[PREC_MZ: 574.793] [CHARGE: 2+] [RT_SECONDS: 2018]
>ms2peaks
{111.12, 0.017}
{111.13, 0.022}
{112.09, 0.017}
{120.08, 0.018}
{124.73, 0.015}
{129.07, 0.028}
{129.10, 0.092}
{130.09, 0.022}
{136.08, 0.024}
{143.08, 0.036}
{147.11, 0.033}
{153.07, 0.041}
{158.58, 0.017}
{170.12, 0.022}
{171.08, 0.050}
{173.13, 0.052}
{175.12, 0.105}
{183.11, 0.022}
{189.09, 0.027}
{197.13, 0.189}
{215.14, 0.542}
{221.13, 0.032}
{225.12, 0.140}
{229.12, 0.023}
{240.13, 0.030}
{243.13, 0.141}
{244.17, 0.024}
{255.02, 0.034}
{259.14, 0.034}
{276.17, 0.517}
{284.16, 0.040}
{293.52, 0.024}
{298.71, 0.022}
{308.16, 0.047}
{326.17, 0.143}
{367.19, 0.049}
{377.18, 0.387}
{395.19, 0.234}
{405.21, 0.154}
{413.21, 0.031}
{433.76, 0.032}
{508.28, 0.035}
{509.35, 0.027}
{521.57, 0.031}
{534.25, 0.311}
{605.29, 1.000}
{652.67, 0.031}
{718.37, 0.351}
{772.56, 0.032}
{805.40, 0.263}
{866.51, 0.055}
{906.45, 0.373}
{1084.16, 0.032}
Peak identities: 175.12 is y1, 276.17 is y2, 405.21 is y3, 534.25 is y4, 605.29 is y5, 718.37 is y6, 805.40 is y7, 906.45 is y8, 243.13 is b2, 259.14 is y2-NH3, 225.12 is b2-H2O, 326.17 is b3-H2O, 215.14 is a2, 171.08 is TS-H2O internal, 189.09 is TS internal, 112.09 is immonium R-NH3
Rank 1: ELTSLAEETR (99%)
PTMs: none; Molecular formula: C47H81N13O20; Calculated mass: 1147.5721 Da; Matched intensity: 69%; Cleavages seen: 8 of 9; Protein match: Protein Hook homolog 1 (HOOK1, Q9UJC3); Location: 291-300; Taxon: Homo sapiens; Observed mass: 1147.571 Da; Order not shown by the fragments: E1-L2

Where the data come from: Taxonomy: Homo sapiens. The peptide ions were fragmented by HCD.